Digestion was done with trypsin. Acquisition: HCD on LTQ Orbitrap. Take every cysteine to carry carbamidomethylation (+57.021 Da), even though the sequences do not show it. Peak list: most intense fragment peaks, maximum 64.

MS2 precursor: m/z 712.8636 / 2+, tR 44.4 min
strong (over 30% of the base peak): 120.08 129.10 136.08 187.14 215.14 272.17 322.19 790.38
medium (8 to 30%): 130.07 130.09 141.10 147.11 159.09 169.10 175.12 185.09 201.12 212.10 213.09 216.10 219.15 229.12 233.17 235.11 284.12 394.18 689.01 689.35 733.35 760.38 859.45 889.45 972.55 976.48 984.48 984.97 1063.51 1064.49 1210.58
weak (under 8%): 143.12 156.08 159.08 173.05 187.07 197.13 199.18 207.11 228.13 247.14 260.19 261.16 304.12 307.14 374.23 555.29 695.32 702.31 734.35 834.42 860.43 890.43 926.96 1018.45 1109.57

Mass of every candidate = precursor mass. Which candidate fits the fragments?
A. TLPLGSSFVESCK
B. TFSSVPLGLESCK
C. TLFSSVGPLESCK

The answer is TLFSSVGPLESCK, option C. Matched ions (b and y): 5 for A, 3 for B and 10 for C.

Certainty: very high, 99%
Interpreted peaks: 147.11 is y1, 307.14 is y2, 394.18 is y3, 733.35 is y6, 790.38 is y7, 889.45 is y8, 976.48 is y9, 1063.51 is y10, 1210.58 is y11, 215.14 is b2, 129.10 is y1-H2O, 130.09 is y1-NH3, 197.13 is b2-H2O, 187.14 is a2, 207.11 is int. FS-CO, 235.11 is int. FS, 120.08 is imm F